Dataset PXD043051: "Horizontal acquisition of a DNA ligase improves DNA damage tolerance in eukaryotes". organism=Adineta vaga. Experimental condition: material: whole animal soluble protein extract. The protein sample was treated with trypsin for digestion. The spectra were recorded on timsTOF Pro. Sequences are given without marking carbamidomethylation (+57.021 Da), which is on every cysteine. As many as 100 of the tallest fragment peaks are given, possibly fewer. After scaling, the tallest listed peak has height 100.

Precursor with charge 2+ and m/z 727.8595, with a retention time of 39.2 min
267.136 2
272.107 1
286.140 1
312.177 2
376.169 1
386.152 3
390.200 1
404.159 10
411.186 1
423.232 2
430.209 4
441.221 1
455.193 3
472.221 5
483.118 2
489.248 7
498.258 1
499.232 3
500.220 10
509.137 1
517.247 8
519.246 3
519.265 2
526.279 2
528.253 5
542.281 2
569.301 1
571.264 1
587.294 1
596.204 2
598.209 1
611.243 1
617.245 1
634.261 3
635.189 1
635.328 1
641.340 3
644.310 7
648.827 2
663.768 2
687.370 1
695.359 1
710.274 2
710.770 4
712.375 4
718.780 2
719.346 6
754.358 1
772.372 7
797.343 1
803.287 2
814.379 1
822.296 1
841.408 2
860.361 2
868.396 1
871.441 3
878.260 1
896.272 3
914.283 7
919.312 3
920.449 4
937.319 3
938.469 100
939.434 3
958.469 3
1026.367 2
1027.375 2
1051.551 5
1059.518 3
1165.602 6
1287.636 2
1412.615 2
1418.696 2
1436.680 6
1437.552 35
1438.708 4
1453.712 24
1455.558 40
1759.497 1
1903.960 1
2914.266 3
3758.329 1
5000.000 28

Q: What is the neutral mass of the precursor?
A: With 1.00728 as the proton mass, (m/z − 1.00728) × 2 = 1453.704 Da.

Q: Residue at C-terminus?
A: Arginine, symbol R.

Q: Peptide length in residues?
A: Peptide length = 13 residues.

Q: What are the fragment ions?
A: 938.47 -> y8, 404.16 -> b4, 500.22 -> b5-NH3, 517.25 -> b5, 489.25 -> a5, 719.35 -> p-NH3 2+, 1165.60 -> y10, 1051.55 -> y9, 528.25 -> y4, 712.38 -> y6, 920.45 -> y8-H2O, 386.15 -> b4-H2O, 499.23 -> b5-H2O, 641.34 -> y5, 526.28 -> y9 2+, 841.41 -> y7, 648.83 -> y11 2+, 312.18 -> y2, 695.36 -> y6-NH3, 272.11 -> b3-H2O, 498.26 -> internal PEALS, 814.38 -> b8, 441.22 -> y3, 797.34 -> b8-NH3

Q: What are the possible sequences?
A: GTMNIPEALSEHR
Probability: 0.99